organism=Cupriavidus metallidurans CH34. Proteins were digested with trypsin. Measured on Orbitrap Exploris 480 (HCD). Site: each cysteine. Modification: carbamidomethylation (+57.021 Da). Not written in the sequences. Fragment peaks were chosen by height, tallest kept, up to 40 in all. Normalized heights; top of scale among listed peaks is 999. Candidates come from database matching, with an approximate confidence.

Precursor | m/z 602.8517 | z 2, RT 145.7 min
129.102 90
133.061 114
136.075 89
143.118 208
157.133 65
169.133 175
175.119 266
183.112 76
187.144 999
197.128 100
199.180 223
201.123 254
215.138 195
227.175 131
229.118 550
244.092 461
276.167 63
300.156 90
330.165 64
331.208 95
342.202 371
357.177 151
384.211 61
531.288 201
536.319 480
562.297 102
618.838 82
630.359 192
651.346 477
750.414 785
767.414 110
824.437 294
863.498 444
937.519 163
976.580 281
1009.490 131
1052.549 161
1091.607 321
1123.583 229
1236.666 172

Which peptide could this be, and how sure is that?
IDLLVDFLTR
Reliability: very high

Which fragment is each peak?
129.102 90 ?
133.061 114 ?
136.075 89 ?
143.118 208 ?
157.133 65 ?
169.133 175 ?
175.119 266 y1
183.112 76 ?
187.144 999 ?
197.128 100 ?
199.180 223 internal LL-CO
201.123 254 a2
215.138 195 ?
227.175 131 internal LL
229.118 550 b2
244.092 461 ?
276.167 63 y2
300.156 90 ?
330.165 64 ?
331.208 95 ?
342.202 371 b3
357.177 151 ?
384.211 61 ?
531.288 201 ?
536.319 480 y4
562.297 102 ?
618.838 82 ?
630.359 192 ?
651.346 477 y5
750.414 785 y6
767.414 110 ?
824.437 294 ?
863.498 444 y7
937.519 163 ?
976.580 281 y8
1009.490 131 ?
1052.549 161 ?
1091.607 321 y9
1123.583 229 ?
1236.666 172 ?
Probably co-isolated: TLDQILADLGHVAEGVR/3 at m/z 603.00, with b2 = 215.138, b3 = 330.165, y3 = 331.208, y5 = 531.288, y6 = 630.359, y7 = 767.414, y8 = 824.437, y9 = 937.519, y10 = 1052.549, y11 = 1123.583, y12 = 1236.666